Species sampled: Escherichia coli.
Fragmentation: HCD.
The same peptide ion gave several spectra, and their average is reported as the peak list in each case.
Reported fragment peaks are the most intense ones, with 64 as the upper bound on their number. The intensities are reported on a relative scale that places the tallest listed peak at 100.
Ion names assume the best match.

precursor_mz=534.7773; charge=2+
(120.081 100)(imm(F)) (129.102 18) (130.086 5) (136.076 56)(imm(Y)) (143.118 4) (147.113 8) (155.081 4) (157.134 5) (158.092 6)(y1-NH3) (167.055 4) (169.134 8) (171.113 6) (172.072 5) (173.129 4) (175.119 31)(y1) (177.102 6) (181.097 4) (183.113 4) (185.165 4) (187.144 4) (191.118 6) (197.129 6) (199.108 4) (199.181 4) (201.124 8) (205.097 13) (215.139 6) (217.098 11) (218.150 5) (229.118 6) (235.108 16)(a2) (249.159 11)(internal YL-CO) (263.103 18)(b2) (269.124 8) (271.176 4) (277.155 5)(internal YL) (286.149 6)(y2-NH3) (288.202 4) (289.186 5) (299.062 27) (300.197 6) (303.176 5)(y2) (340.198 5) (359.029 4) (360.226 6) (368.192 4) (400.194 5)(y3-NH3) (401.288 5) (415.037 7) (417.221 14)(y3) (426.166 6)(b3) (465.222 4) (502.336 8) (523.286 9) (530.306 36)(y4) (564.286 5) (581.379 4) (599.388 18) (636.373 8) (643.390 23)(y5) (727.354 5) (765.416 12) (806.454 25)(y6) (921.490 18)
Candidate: FDYLLNQR
Match probability: 99%
Alternative assignments: none
Chemical formula: C49H73N13O14
Theoretical neutral mass: 1067.5400 Da
Cleavages seen: 6 of 7
Protein: Aromatic-amino-acid aminotransferase (tyrB, P04693)
Location: 339-346